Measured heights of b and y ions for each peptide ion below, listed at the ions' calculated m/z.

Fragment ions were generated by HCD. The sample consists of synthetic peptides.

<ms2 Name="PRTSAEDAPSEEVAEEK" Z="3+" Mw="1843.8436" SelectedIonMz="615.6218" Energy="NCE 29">
<mzs>147.113 254.161 257.143 276.155 321.664 379.177 405.198 414.696 442.241 463.222 476.235 506.738 509.240 513.278 544.759 571.260 575.304 635.781 642.321 704.346 757.348 828.385 833.389 920.421 1012.469 1017.474 1088.511 1203.538 1270.555</mzs>
<intensities>5 3 3 9 7 47 4 14 1 4 14 2 100 10 6 2 12 5 13 17 79 88 18 42 1 58 2 1 1</intensities>
<assignment>"y1" "b2" "b5++" "y2" "b6++" "b7++" "y3" "b8++" "b4" "b9++" "y4" "b10++" "y9++" "b5" "y10++" "b11++" "y5" "b12++" "b6" "y6" "b7" "b8" "y7" "y8" "b10" "y9" "y10" "y11" "b12"</assignment>
</ms2>

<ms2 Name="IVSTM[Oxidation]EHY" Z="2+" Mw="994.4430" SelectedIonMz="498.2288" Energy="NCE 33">
<mzs>182.081 213.160 300.192 319.140 392.153 441.687 448.183 595.218 696.266 783.298 882.366</mzs>
<intensities>9 28 1 41 1 1 9 9 10 100 24</intensities>
<assignment>"y1" "b2" "b3" "y2" "y6++" "y7++" "y3" "y4" "y5" "y6" "y7"</assignment>
</ms2>

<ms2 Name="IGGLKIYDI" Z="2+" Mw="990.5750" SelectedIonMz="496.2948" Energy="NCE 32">
<mzs>132.102 171.113 228.134 247.129 341.218 430.747 469.313 582.397 651.371 745.461 764.455 821.477 860.488 878.498</mzs>
<intensities>51 30 19 29 14 8 88 24 26 21 6 19 55 100</intensities>
<assignment>"y1" "b2" "b3" "y2" "b4" "b8++" "b5" "b6" "y5" "b7" "y6" "y7" "b8" "y8"</assignment>
</ms2>

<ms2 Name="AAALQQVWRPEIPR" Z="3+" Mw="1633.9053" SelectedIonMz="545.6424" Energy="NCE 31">
<mzs>143.081 175.119 214.119 272.172 327.203 384.230 385.256 477.269 526.804 583.320 590.833 611.351 654.862 711.404 746.923 782.441</mzs>
<intensities>29 2 26 3 3 8 8 18 16 1 47 11 100 56 91 13</intensities>
<assignment>"b2" "y1" "b3" "y2" "b4" "y6++" "y3" "y7++" "y8++" "b6" "y9++" "y5" "y10++" "y11++" "y12++" "y13++"</assignment>
</ms2>

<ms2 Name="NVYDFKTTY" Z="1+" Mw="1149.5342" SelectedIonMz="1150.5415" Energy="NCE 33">
<mzs>214.119 283.129 377.182 492.209 512.271 639.277 659.340 767.372 774.367 868.420 937.430 969.468</mzs>
<intensities>100 7 19 73 46 20 24 9 8 54 10 12</intensities>
<assignment>"b2" "y2" "b3" "b4" "y4" "b5" "y5" "b6" "y6" "b7" "y7" "b8"</assignment>
</ms2>

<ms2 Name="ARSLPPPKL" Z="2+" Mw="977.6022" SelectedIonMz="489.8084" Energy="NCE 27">
<mzs>132.102 260.197 263.161 311.687 315.178 357.250 360.214 424.261 428.262 454.302 525.314 551.355 622.367 847.515</mzs>
<intensities>3 1 100 72 2 6 14 11 46 11 24 9 17 2</intensities>
<assignment>"y1" "y2" "b5++" "b6++" "b3" "y3" "b7++" "b8++" "b4" "y4" "b5" "y5" "b6" "b8"</assignment>
</ms2>

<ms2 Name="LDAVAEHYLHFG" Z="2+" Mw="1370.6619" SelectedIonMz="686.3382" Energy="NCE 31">
<mzs>223.108 229.118 300.155 360.167 387.190 399.224 451.711 470.261 473.251 487.230 536.764 572.283 575.288 599.304 629.796 636.314 648.822 736.362 773.373 899.426 902.416 973.453 1012.510 1072.521 1143.558 1149.569 1258.585</mzs>
<intensities>29 62 100 38 6 11 3 4 12 20 21 41 41 4 22 18 10 13 29 24 17 63 39 11 10 9 5</intensities>
<assignment>"y2" "b2" "b3" "y3" "y6++" "b4" "y7++" "b5" "y4" "y8++" "y9++" "y10++" "b10++" "b6" "y11++" "y5" "b11++" "b7" "y6" "b8" "y7" "y8" "b9" "y9" "y10" "b10" "y11"</assignment>
</ms2>

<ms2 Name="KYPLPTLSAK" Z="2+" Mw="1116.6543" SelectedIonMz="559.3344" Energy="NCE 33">
<mzs>147.113 218.150 292.166 305.182 308.687 413.755 418.266 495.287 519.314 616.366 729.451 826.503 971.556 989.567</mzs>
<intensities>4 2 15 6 3 6 5 2 2 72 10 100 2 16</intensities>
<assignment>"y1" "y2" "b2" "y3" "y6++" "y8++" "y4" "y9++" "y5" "y6" "y7" "y8" "b9" "y9"</assignment>
</ms2>

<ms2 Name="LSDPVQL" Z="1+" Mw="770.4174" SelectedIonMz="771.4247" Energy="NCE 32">
<mzs>132.102 260.160 316.150 359.229 413.203 456.282 512.271 571.309 640.330 658.341</mzs>
<intensities>3 100 41 8 58 99 60 19 35 7</intensities>
<assignment>"y1" "y2" "b3" "y3" "b4" "y4" "b5" "y5" "b6" "y6"</assignment>
</ms2>

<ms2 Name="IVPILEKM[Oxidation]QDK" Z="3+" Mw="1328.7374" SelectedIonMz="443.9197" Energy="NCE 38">
<mzs>147.113 213.160 262.140 310.213 333.168 390.198 397.689 454.231 510.773 537.234 559.300 665.329 794.371 907.455 1020.539</mzs>
<intensities>68 100 68 4 14 68 14 30 20 98 18 68 66 96 16</intensities>
<assignment>"y1" "b2" "y2" "b3" "y5++" "y3" "y6++" "y7++" "y8++" "y4" "y9++" "y5" "y6" "y7" "y8"</assignment>
</ms2>

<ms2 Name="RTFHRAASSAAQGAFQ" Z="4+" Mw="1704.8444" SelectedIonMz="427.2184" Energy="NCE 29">
<mzs>147.076 294.145 338.846 349.696 362.525 386.204 420.733 422.203 428.890 447.897 464.249 507.765 543.284 550.262 578.802 642.831 671.342 706.861</mzs>
<intensities>50 22 2 1 3 5 1 1 4 9 5 34 100 2 69 8 71 35</intensities>
<assignment>"y1" "y2" "b9+++" "b5++" "b10+++" "b11+++" "b7++" "y4" "b12+++" "b13+++" "b8++" "b9++" "b10++" "y5" "b11++" "b12++" "b13++" "b14++"</assignment>
</ms2>

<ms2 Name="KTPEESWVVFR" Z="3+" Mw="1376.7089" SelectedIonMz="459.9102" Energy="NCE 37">
<mzs>175.119 230.150 322.187 421.256 456.245 520.324 585.288 672.320 706.404 793.436 858.399 922.478</mzs>
<intensities>51 4 37 100 7 90 4 6 15 6 3 2</intensities>
<assignment>"y1" "b2" "y2" "y3" "b4" "y4" "b5" "b6" "y5" "y6" "b7" "y7"</assignment>
</ms2>

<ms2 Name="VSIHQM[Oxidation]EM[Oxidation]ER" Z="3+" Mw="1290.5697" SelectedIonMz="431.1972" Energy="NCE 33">
<mzs>175.119 187.108 304.162 428.170 451.197 496.700 553.242 580.240 596.758 855.333 992.392</mzs>
<intensities>19 13 10 2 15 100 10 15 35 27 8</intensities>
<assignment>"y1" "b2" "y2" "y6++" "y3" "y7++" "y8++" "y4" "y9++" "y6" "y7"</assignment>
</ms2>